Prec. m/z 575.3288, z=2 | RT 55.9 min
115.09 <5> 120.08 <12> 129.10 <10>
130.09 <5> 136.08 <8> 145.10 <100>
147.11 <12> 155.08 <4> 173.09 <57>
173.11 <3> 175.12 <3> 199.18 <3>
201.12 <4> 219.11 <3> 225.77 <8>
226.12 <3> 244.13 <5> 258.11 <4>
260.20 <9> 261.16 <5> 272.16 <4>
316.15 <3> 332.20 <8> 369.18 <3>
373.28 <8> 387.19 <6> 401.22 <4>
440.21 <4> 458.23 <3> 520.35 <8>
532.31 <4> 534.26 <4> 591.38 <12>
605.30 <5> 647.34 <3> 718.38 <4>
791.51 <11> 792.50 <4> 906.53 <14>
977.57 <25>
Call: TAADSLAFLLK - 0.99
Mods: none
Elemental formula: C53H88N12O16
Matched intensity: 83%
Bond coverage: 8 of 10
Observed mass: 1148.643 Da
Labelled peaks:
115.09 <5>(none) 120.08 <12>(imm(F)) 129.10 <10>(y1-H2O)
130.09 <5>(y1-NH3) 136.08 <8>(none) 145.10 <100>(a2)
147.11 <12>(y1) 155.08 <4>(b2-H2O) 173.09 <57>(b2)
173.11 <3>(none) 175.12 <3>(none) 199.18 <3>(none)
201.12 <4>(internal SL) 219.11 <3>(internal AF) 225.77 <8>(none)
226.12 <3>(b3-H2O) 244.13 <5>(b3) 258.11 <4>(internal AAD)
260.20 <9>(y2) 261.16 <5>(internal FL) 272.16 <4>(internal SLA)
316.15 <3>(internal DSL) 332.20 <8>(internal LAF) 369.18 <3>(none)
373.28 <8>(y3) 387.19 <6>(internal ADSL) 401.22 <4>(none)
440.21 <4>(none) 458.23 <3>(none) 520.35 <8>(y4)
532.31 <4>(none) 534.26 <4>(none) 591.38 <12>(y5)
605.30 <5>(none) 647.34 <3>(none) 718.38 <4>(none)
791.51 <11>(y7) 792.50 <4>(none) 906.53 <14>(y8)
977.57 <25>(y9)

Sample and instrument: Enzymatic digestion was performed using trypsin. Fragmentation = HCD.